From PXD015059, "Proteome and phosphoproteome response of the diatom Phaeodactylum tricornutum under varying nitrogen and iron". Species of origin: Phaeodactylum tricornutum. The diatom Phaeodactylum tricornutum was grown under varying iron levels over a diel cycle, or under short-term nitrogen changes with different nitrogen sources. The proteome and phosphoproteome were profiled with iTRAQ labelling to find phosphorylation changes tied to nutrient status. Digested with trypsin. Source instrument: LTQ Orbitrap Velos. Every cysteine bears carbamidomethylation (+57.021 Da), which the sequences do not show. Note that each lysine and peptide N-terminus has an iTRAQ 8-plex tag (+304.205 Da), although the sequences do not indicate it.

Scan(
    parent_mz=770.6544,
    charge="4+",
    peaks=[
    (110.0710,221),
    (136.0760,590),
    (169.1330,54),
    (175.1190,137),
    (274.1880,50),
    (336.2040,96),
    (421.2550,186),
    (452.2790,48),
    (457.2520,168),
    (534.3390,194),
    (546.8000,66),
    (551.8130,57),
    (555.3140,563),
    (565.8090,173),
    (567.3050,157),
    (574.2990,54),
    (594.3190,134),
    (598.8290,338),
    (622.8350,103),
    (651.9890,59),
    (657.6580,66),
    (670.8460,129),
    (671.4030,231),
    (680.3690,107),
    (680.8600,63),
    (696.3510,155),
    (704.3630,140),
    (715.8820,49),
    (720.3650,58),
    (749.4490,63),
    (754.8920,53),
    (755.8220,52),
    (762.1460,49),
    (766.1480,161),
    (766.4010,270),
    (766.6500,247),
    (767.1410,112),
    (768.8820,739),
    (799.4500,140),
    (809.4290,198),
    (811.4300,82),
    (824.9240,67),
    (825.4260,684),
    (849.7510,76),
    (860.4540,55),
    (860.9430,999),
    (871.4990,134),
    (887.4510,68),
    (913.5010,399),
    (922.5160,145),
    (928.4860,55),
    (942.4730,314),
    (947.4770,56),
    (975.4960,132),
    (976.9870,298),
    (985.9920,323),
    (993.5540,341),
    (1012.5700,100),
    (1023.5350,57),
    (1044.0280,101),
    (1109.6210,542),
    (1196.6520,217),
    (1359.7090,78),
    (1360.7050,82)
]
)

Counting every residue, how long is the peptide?
24 residues in total.

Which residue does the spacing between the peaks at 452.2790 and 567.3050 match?
The spacing of 115.0260 matches aspartate (D), whose residue mass is 115.0269.

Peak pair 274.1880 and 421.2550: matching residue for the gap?
Between the peaks lies a gap of 147.0670, matching phenylalanine (F), for which the residue mass is 147.0684.

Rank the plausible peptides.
{"FDIELAHGGYELAYSPVNQHIFVR": "98%"}

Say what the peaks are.
- immonium H, 110.0710
- immonium Y, 136.0760
- y1, 175.1190
- y2, 274.1880
- y5++, 336.2040
- y3, 421.2550
- b1, 452.2790
- y7++, 457.2520
- y4, 534.3390
- y9-NH3++, 546.8000
- y9++, 555.3140
- b7++, 565.8090
- b2, 567.3050
- b8++, 594.3190
- y10++, 598.8290
- b9++, 622.8350
- y5, 671.4030
- y11++, 680.3690
- y18+++, 696.3510
- b10++, 704.3630
- y12++, 715.8820
- precursor-H2O++++, 766.1480
- precursor-NH3++++, 766.4010
- precursor-NH3++++ isotope, 766.6500
- b11++, 768.8820
- y6, 799.4500
- b4, 809.4290
- b12++, 825.4260
- b13++, 860.9430
- y7, 913.5010
- b5, 922.5160
- b14++, 942.4730
- y17++, 975.4960
- b15-H2O++, 976.9870
- b15++, 985.9920
- b6, 993.5540
- y8, 1012.5700
- y18++, 1044.0280
- y9, 1109.6210
- y10, 1196.6520
- y11, 1359.7090
- y11 isotope, 1360.7050

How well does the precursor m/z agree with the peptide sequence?
m/z calculated: 770.6540. Resulting error: +0.5 ppm.

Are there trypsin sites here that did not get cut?
Zero missed sites.